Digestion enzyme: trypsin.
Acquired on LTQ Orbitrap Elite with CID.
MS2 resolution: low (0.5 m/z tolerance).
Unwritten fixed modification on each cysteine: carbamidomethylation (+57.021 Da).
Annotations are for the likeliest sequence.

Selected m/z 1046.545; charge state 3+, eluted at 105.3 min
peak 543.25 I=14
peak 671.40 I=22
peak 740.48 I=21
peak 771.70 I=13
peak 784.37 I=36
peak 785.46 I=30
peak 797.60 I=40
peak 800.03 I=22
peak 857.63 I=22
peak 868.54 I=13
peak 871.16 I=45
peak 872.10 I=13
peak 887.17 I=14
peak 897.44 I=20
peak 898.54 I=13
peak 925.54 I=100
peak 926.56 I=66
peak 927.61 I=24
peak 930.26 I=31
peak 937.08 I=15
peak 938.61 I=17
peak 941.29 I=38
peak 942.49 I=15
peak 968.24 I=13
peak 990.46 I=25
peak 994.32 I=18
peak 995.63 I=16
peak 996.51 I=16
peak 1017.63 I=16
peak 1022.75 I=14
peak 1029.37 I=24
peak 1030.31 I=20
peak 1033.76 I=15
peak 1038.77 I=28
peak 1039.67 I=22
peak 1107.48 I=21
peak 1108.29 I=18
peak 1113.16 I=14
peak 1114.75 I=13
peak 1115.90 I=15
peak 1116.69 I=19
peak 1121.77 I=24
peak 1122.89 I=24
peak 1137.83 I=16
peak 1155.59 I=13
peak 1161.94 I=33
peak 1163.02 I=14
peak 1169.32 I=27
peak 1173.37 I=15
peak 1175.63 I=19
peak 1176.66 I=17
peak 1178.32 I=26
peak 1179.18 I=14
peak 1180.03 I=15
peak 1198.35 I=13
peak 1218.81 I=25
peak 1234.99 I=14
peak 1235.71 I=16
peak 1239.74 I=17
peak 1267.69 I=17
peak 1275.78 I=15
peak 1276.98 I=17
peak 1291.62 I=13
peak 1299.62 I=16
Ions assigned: nothing assigned
Sequence: unknown
Neutral mass: 3136.613 Da